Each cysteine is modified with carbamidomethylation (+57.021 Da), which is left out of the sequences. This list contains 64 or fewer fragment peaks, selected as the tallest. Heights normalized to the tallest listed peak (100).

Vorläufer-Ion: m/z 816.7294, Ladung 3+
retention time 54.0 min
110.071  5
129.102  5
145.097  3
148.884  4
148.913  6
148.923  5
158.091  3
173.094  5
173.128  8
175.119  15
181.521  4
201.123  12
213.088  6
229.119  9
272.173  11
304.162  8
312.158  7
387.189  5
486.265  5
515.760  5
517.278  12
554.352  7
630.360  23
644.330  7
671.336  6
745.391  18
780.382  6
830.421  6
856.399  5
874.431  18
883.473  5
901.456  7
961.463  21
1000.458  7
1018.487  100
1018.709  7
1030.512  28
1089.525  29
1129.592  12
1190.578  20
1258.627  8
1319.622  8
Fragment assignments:
* 145.097 = int TA-CO
* 158.091 = y1-NH3+
* 173.094 = int TA
* 173.128 = a2+
* 175.119 = y1+
* 201.123 = b2+
* 229.119 = int EV
* 304.162 = y2+
* 387.189 = b4+
* 486.265 = b5+
* 515.760 = b10++
* 517.278 = y4+
* 630.360 = y5+
* 671.336 = b13-H2O++
* 745.391 = y6+
* 830.421 = b8+
* 874.431 = y7+
* 883.473 = b9-H2O+
* 901.456 = b9+
* 961.463 = y8+
* 1018.487 = y9+
* 1030.512 = b10+
* 1089.525 = y10+
* 1129.592 = b11+
* 1190.578 = y11+
* 1258.627 = b12+
* 1319.622 = y12+
Shortlist:
1. LSGEVDKTAEVETAGSEDINVER (prob. 99%)
Modified residues: none | Formula: C100H166N28O43 | Theoretical neutral mass: 2447.1664 Da | Matched intensity: 81% | Bond coverage: 17 of 22 | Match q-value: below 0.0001 | From protein: AP2 domain transcription factor AP2XII-4 (AP2XII4, A0A125YU40) | Location: 2200-2222

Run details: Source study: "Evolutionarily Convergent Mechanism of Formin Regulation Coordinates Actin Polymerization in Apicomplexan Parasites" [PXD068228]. Organism(s): Toxoplasma gondii ME49. The study asks how formin 1 (FRM1) in Toxoplasma gondii is positioned at the parasite apex and regulated during the switch from intracellular replication to motility. Proteins bound to beads, likely co-purifying with FRM1, were identified by mass spectrometry; this revealed a complex with a protein methyltransferase. Sample details: strain: ME49; extract: in-gel tryptic digest. Peptides were produced with trypsin as the protease. Note that the instrument was Orbitrap Eclipse.